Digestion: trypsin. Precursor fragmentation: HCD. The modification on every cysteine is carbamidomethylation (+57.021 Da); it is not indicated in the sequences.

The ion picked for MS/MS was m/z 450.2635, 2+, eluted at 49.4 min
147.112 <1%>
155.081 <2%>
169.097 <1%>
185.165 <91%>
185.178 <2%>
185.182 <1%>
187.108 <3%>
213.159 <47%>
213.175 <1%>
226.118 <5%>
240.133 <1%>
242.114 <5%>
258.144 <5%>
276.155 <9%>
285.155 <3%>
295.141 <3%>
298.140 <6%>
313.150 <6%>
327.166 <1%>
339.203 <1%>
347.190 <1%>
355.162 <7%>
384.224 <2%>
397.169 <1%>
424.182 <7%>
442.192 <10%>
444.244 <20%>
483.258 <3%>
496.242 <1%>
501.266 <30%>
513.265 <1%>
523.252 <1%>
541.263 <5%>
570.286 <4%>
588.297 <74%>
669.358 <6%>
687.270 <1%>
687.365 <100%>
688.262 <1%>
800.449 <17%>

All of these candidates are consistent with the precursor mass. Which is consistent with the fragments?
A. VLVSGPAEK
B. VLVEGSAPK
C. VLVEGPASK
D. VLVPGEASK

Pick A, VLVSGPAEK.

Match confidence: 99%
Marked peaks:
687.365 y7
185.165 a2
588.297 y6
213.159 b2
501.266 y5
444.244 y4
800.449 y8
276.155 y2
355.162 internal-GPAE
298.140 internal-PAE
313.150 internal-SGPA
669.358 y7-H2O
242.114 internal-SGP
258.144 y2-H2O
226.118 internal-GPA
570.286 y6-H2O
187.108 internal-VS
483.258 y5-H2O
155.081 internal-GP
347.190 y3
169.097 internal-PA
147.112 y1